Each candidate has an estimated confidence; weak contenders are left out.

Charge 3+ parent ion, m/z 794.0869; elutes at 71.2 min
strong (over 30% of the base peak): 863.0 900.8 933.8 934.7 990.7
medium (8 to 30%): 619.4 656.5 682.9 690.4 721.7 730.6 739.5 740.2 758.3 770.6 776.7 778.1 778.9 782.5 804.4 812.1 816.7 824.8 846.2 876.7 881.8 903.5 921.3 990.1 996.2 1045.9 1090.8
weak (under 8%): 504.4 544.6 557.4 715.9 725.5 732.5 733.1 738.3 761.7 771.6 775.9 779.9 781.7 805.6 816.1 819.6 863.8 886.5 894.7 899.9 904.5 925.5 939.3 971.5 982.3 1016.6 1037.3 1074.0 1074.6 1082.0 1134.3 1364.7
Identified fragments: {"y5": 504.4, "y6 +D": 619.4, "y7 +A": 690.4, "y8 +N": 804.4, "y9 +V": 903.5, "y10 +I": 1016.6, "y15 2+": 812.1, "y16 2+ +E": 876.7, "y17 2+ +D": 933.8, "y18 2+ +L": 990.7, "y20 2+ +SL": 1090.8, "y21 2+ +S": 1134.3, "b7": 758.3, "b8 +Y": 921.3, "b12": 1364.7, "b12 2+": 682.9, "b13 2+ +I": 739.5, "b15 2+ +VN": 846.2, "b16 2+ +A": 881.8, "b17 2+ +D": 939.3, "b18 2+ +N": 996.2, "b19 2+ +V": 1045.9, "y9-NH3": 886.5, "y14 2+ or b13-H2O 2+": 730.6, "y8 iso1": 805.6, "y9 iso1": 904.5}
Peptide call: ISSLLDEYPKAFIVNADNVGSK - 0.99
Modifications: none; Calculated mass: 2379.2322 Da; Mass error: +2.8 ppm; Share of listed intensity explained: 54%; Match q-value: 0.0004; Species: Magallana gigas; Precursor neutral mass: 2379.239 Da; Residues whose order the peaks leave open: S3-L4, P9-F12, G20-K22

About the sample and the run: Sample from Magallana gigas. Sample conditions: material: gill mitochondria. The peptides result from digestion with trypsin. Fragmentation method: CID. Fragment masses are of low resolution, good to about 0.5 m/z.